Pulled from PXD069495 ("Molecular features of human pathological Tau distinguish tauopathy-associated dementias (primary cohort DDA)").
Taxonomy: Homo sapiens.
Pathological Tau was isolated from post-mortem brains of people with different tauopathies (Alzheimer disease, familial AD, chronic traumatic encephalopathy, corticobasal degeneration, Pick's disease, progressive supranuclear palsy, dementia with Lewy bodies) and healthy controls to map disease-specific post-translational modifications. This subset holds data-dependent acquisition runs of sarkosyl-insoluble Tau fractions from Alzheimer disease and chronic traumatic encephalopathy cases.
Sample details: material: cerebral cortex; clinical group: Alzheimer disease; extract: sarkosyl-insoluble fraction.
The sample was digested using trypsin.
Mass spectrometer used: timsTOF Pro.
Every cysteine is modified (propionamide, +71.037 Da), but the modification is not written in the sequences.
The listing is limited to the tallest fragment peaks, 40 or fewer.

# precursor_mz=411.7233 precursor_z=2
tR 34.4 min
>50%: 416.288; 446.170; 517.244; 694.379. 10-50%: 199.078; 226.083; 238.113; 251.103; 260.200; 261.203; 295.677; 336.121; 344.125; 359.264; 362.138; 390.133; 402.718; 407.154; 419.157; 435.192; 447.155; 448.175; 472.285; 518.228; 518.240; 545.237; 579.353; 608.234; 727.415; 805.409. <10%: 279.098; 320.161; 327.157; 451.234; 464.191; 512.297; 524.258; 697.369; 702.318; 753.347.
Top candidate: QDYGVLK 99%
Mods: none
Monoisotopic mass: 821.4283 Da
Bond coverage: 5 of 6
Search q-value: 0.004
From protein: Peroxiredoxin-1 (PRDX1, Q06830)
Protein's organism: Homo sapiens
Measured neutral mass: 821.432 Da
Cleavage: one end was not made by the enzyme
Explained peaks: 260.200 y2, 359.264 y3, 416.288 y4, 579.353 y5, 694.379 y6, 407.154 b3, 226.083 b2-H2O, 390.133 b3-NH3, 446.170 b4-H2O, 447.155 b4-NH3, 545.237 b5-H2O, 402.718 prec-H2O++, 251.103 int(DY-CO), 279.098 int(DY), 320.161 int(YGV), 336.121 int(DYG), 435.192 int(DYGV)